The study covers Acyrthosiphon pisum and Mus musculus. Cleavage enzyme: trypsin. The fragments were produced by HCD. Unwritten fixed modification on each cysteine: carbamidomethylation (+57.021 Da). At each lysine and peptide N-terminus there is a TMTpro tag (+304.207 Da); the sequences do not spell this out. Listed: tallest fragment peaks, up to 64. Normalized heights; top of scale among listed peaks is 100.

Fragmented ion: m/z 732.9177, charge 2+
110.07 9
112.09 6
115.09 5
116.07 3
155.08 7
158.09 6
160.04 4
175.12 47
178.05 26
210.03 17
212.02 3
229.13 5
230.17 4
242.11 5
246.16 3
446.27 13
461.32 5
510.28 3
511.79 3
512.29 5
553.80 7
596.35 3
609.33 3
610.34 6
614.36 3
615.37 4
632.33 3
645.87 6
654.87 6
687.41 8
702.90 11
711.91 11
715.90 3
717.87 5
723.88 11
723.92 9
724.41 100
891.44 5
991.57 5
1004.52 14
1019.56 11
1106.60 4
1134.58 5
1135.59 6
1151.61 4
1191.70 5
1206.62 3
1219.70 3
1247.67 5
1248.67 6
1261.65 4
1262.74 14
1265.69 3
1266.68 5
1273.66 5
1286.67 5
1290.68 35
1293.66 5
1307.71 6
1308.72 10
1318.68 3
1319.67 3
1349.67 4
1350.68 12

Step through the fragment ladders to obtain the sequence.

The precursor, m/z 732.9177 with charge state 2+, has neutral mass 1463.821 Da.

y-ion series, C-terminus onward, starting at 19.018 (water plus a proton):
y1 175.12: +156.10 = R
y2 246.16: +71.04 = A
y4 446.27: +200.11 = a gap that may be L/I + S, or T + V (this step gives no order)
y? 632.33: +186.06 = a gap that may be W, or A + D, or E + G (this step gives no order)
y? 891.44: +259.11 = a gap that may be C(+57.02) + V, or M + Q (this step gives no order)
y? 1004.52: +113.08 = L/I
How far from the last y ion to MH+? 460.31 = R with the terminal +304.21

b series | from N-terminus | start H+ (1.007):
b1 461.32: +460.31 = R with the terminal +304.21
b? 1019.56: +558.24 = a gap that this step does not resolve
b? 1106.60: +87.04 = S
Gap between the last b ion and the whole peptide (MH+, less water): 340.22 = a gap that this step does not resolve

From b 1106.60, y 246.16 and the neutral mass: 113.08 = L/I

These steps get as far as RL(259.11 Da)(186.06 Da)SLAR, leaving the gaps open. Read L as L or I.

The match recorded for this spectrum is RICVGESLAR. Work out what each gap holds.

259.11 = C[Carbamidomethyl]V (calculated 259.099)
186.06 = GE (calculated 186.064)
Peptide mass: 1463.820 Da (calculated).

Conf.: very strong, 99%
Fragment assignments:
175.12	y1+
246.16	y2+
446.27	y4+
632.33	y6+
891.44	y8+
1004.52	y9+
461.32	b1+
1019.56	b6+
510.28	b6++
1106.60	b7+
553.80	b7++
610.34	b8++
645.87	b9++
158.09	y1-NH3+
229.13	y2-NH3+
991.57	a6+
723.92	precursor-H2O++
724.41	precursor-NH3++
112.09	imm(R-NH3)